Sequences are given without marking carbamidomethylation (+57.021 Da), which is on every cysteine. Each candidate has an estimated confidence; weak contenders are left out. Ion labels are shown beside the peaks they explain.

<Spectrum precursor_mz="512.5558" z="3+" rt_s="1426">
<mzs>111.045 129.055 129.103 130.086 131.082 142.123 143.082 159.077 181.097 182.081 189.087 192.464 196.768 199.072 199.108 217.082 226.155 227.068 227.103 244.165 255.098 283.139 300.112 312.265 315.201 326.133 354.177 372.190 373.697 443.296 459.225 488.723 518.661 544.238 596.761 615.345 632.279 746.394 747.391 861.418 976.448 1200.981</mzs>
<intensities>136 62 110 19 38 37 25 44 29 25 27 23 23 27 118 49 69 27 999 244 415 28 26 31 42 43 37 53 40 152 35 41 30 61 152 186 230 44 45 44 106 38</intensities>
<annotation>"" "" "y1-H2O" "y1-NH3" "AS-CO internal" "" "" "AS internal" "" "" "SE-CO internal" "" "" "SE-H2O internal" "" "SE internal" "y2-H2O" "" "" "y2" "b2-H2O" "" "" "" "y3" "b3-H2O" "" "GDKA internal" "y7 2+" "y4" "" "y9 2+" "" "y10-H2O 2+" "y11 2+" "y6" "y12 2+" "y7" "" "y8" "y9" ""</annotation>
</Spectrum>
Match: [Acetyl]-TEASEDDMGDKAPK - 0.99
Modifications: acetylation on the N-terminus
Formula: C61H98N16O28S
Precursor mass error: -0.1 ppm
Intensity explained: 56%
Protein's organism: Homo sapiens
Order not fixed by the main ion series: T1-E2, S4-E5, G9-D10, P13-K14

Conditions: This one is from Homo sapiens. Peptides were generated by digestion with trypsin. MS2 fragmentation method: HCD.